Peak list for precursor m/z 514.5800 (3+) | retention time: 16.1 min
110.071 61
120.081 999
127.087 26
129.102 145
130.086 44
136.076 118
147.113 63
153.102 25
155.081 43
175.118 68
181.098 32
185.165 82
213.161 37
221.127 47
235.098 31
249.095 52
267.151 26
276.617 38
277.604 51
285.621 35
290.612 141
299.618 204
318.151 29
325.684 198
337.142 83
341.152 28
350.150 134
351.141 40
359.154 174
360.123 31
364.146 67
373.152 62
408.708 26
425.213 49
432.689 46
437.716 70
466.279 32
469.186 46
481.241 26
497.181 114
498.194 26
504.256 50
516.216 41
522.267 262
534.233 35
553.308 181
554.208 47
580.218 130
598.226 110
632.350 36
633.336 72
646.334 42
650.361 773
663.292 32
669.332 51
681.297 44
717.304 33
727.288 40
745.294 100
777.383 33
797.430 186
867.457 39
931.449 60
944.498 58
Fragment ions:
y1 +K: 147.113
y3 +YR: 466.279
y4 +S: 553.308
y5 +P: 650.361
y5++: 325.684
y6 +F: 797.430
y7 +F: 944.498
b3 +PM(+15.99)D: 360.123
b4 +H: 497.181
b4++: 249.095
b5 +T: 598.226
b5++: 299.618
b6 +F: 745.294
b6++: 373.152
y1-H2O: 129.102
y1-NH3: 130.086
y5-H2O: 632.350
y5-NH3: 633.336
b2-CH4SO: 181.098
b5-CH4SO: 534.233
b5-H2O: 580.218
b5-H2O++: 290.612
b6-CH4SO: 681.297
b6-H2O: 727.288
b6-H2O++: 364.146
a4: 469.186
a6: 717.304
int(PSYR): 504.256
H immonium: 110.071
F immonium: 120.081
Y immonium: 136.076
Possible sequences: {"PM(+15.99)DHTFFPSYRK": "75%", "P(+15.99)MDHTFFPSYRK": "25%"}
Positional isomers that this scan does not fully resolve.
Precursor neutral mass: 1540.718 Da

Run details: Proteins were cut into peptides with trypsin. MS/MS acquired on Orbitrap Exploris 480.